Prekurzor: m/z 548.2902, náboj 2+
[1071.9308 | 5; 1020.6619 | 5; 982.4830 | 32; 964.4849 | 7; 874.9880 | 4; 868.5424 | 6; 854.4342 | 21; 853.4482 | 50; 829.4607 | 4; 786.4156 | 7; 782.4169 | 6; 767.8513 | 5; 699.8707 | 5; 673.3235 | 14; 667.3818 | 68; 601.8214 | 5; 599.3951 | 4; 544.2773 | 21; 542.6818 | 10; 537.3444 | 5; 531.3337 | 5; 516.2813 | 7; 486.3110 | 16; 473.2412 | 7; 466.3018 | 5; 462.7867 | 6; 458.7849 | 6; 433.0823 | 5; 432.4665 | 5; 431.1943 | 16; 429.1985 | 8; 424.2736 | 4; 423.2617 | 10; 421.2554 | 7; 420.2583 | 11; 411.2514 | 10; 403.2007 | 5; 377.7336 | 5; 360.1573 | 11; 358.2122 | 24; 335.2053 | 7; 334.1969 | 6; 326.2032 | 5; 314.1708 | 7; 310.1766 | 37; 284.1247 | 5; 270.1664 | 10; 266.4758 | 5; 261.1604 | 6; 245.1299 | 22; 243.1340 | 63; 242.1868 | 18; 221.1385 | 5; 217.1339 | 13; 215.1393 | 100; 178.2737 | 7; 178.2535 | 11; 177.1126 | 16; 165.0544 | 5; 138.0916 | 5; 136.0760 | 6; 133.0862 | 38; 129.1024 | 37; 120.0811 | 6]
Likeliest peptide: LEADPFLKY
How sure: near certain, 99%
Molecular formula: C53H78N10O15; Theoretical neutral mass: 1094.5648 Da; Mass error: +0.9 ppm; From protein: Cyclin-A1 (CCNA1, P78396); Organism: Homo sapiens; Measured neutral mass: 1094.566 Da; Order not shown by the fragments: P5-F6, K8-Y9
Labelled peaks: 120.0811 imm F, 136.0760 imm Y, 215.1393 a(2)+, 217.1339 internal-PF-CO, 242.1868 internal-LK, 243.1340 b(2)+, 245.1299 internal-PF, 261.1604 internal-FL, 284.1247 internal-ADP, 310.1766 y(2)+, 314.1708 b(3)+, 334.1969 y(5)++, 358.2122 internal-PFL, 360.1573 internal-DPF, 423.2617 y(3)+, 429.1985 b(4)+, 431.1943 internal-ADPF, 473.2412 internal-DPFL, 486.3110 internal-PFLK, 667.3818 y(5)+, 673.3235 b(6)+, 782.4169 y(6)+, 786.4156 b(7)+, 853.4482 y(7)+, 964.4849 y(8)-H2O+, 982.4830 y(8)+

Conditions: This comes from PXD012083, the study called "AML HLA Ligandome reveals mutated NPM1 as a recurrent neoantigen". The sample under study is from Homo sapiens. Conditions of this sample: clinical group: acute myeloid leukemia; extract: HLA-bound peptides (immunoprecipitation). Enzyme field: none; sample not digested. Fragmentation technique: HCD.